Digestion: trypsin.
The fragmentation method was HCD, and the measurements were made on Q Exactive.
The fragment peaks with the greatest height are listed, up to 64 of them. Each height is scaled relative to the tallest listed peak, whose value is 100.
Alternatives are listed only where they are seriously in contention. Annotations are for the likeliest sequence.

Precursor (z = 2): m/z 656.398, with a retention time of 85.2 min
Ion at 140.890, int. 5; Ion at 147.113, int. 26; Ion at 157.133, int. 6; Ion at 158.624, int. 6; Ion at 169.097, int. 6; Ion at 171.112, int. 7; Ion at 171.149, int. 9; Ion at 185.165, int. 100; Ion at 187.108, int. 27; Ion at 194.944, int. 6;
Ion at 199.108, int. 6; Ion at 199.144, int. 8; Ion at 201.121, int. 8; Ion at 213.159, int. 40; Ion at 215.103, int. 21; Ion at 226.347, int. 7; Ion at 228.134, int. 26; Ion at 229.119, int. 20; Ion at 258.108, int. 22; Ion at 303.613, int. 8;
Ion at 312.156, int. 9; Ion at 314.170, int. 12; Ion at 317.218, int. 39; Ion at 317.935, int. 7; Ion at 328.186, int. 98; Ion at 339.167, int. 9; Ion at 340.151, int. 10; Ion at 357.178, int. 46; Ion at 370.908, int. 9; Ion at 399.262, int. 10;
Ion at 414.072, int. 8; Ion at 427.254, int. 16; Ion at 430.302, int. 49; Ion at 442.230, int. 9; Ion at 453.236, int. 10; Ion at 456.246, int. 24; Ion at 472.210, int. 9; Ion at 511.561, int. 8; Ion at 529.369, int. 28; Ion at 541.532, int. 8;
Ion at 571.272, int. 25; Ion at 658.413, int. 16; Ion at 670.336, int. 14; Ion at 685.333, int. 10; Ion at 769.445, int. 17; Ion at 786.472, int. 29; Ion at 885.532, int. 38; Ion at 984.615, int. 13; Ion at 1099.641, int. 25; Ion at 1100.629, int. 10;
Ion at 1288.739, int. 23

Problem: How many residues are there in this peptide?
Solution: The peptide has 12 residues.

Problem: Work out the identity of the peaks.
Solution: 147.113 is y1+ | 171.112 is int. LG | 171.149 is int. VV-CO | 185.165 is a2+ | 187.108 is int. DV-CO | 199.144 is int. VV | 201.121 is int. LD-CO | 213.159 is b2+ | 215.103 is int. DV | 228.134 is int. VQ | 229.119 is int. LD | 258.108 is int. QE | 314.170 is int. DVV | 317.218 is y3+ | 328.186 is b3+ | 339.167 is int. VQE-H2O | 357.178 is int. VQE | 399.262 is a4+ | 427.254 is b4+ | 430.302 is y4+ | 442.230 is int. DVVQ | 456.246 is int. VVQE | 529.369 is y5+ | 658.413 is y6+ | 769.445 is y7-NH3+ | 786.472 is y7+ | 885.532 is y8+ | 984.615 is y9+ | 1099.641 is y10+

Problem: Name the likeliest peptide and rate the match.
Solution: VLDVVQEVLGLK
Match confidence: firm, 99%

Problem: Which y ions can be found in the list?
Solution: y1, y3, y4, y5, y6, y7, y8, y9 and y10.

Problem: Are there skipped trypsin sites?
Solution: Count: 0.

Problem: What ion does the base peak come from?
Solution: For m/z 185.165, the assignment is a2+: the first 2 residues (VL), charge 1+, minus CO.

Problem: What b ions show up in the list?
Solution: b2, b3 and b4.